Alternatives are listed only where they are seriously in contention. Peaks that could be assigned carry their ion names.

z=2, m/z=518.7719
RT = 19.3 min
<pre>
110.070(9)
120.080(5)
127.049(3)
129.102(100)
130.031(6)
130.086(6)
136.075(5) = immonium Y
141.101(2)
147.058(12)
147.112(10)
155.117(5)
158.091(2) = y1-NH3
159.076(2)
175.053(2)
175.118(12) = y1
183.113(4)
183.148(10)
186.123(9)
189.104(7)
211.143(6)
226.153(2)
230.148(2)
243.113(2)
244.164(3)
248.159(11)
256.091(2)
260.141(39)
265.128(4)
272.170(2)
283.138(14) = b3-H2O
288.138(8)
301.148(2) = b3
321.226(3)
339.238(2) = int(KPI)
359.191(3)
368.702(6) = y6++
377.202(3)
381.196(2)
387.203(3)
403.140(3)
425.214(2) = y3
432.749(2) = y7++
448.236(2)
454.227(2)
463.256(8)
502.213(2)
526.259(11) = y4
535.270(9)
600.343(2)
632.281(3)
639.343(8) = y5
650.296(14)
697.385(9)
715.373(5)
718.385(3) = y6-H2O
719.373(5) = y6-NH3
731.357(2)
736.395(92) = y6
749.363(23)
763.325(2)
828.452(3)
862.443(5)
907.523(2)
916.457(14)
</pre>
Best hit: DGKPITSYR (secure, 99%)
Mods: none
Elemental formula: C45H73N13O15
Precursor error: -5.5 ppm
Share of listed intensity explained: 30%
Cleavages seen: 6 of 8
Neutral mass: 1035.529 Da

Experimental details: Enzymatic digestion was performed using trypsin. Mass spectrometer: Orbitrap Exploris 480. Fragmentation method: HCD.